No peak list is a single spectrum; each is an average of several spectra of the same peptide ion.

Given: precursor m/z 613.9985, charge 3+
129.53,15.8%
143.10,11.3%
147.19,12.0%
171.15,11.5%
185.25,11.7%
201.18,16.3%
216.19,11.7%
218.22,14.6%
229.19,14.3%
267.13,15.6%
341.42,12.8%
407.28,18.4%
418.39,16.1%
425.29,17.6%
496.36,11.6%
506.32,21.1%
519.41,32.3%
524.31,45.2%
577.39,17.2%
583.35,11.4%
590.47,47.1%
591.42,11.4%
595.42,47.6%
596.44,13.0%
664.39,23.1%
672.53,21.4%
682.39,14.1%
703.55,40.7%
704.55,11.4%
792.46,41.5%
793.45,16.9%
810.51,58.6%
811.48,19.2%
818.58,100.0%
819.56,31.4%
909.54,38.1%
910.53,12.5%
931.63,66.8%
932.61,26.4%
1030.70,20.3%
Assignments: 147.19 y1, 201.18 y2-NH3, 218.22 y2, 267.13 b2, 407.28 b4-H2O, 418.39 y4, 425.29 b4, 496.36 a5, 506.32 b5-H2O, 519.41 y5, 524.31 b5, 577.39 b6-H2O, 590.47 y6, 591.42 y6 iso1, 595.42 b6, 596.44 b6 iso1, 664.39 b7-H2O, 682.39 b7, 703.55 y7, 704.55 y7 iso1, 792.46 b8-H2O, 810.51 b8, 811.48 b8 iso1, 818.58 y8, 819.56 y8 iso1, 909.54 b9, 910.53 b9 iso1, 931.63 y9, 932.61 y9 iso1, 1030.70 y10
Peptide matches:
- EHSAVASQVIDLATSLAK [0.99]
Calculated monoisotopic mass: 1838.9738 Da
Share of listed intensity explained: 86%
Order not fixed by the main ion series: E1-H2, S3-A4, S15-L16

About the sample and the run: Species of origin: Zea mays. Precursors were fragmented using HCD. Expect fragment mass errors of up to 0.5 m/z.